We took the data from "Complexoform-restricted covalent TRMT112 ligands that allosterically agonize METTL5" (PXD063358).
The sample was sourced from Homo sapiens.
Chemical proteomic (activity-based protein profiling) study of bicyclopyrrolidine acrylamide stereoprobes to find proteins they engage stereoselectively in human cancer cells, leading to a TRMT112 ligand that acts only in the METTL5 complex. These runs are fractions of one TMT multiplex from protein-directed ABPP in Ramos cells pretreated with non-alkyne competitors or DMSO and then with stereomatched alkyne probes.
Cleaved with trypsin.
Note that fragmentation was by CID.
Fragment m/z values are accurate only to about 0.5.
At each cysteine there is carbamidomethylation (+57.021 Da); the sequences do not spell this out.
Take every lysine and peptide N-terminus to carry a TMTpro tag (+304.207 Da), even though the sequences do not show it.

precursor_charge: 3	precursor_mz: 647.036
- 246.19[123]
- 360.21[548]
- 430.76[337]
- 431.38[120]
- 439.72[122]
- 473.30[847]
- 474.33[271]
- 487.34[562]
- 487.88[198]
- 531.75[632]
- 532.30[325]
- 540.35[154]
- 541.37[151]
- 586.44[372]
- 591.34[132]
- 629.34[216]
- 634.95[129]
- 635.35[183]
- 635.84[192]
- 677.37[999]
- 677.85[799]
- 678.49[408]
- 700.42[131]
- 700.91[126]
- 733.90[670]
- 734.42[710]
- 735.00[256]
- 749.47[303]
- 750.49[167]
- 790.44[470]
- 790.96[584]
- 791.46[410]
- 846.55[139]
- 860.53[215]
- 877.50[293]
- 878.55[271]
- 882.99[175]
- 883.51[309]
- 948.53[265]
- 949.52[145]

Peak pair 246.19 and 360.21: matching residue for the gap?
Observed difference: 114.02. Matching residue: asparagine (N). Residue mass: 114.04.

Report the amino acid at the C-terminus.
R (arginine).

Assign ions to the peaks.
m/z 246.19: y_2
m/z 360.21: y_3
m/z 473.30: y_4
m/z 586.44: y_5
m/z 749.47: y_6
m/z 877.50: y_7
m/z 948.53: y_8
m/z 591.34: b_4
m/z 532.30: b_9++
m/z 677.37: b_11++
m/z 733.90: b_12++
m/z 790.44: b_13++
m/z 882.99: b_15++
m/z 860.53: b_7-H2O
m/z 487.34: b_8-H2O++
m/z 439.72: b_7++ or y_7++
m/z 474.33: y_4 isotope
m/z 750.49: y_6 isotope
m/z 949.52: y_8 isotope

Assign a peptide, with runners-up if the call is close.
GSAASISLAQYLINAR (0.99)

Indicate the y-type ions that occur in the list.
y2, y3, y4, y5, y6, y7 and y8.

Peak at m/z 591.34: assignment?
Ion: b_4. m/z: 591.34. Corresponds to the first 4 residues (GSAA), charge 1+.

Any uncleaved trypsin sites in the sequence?
No site was missed.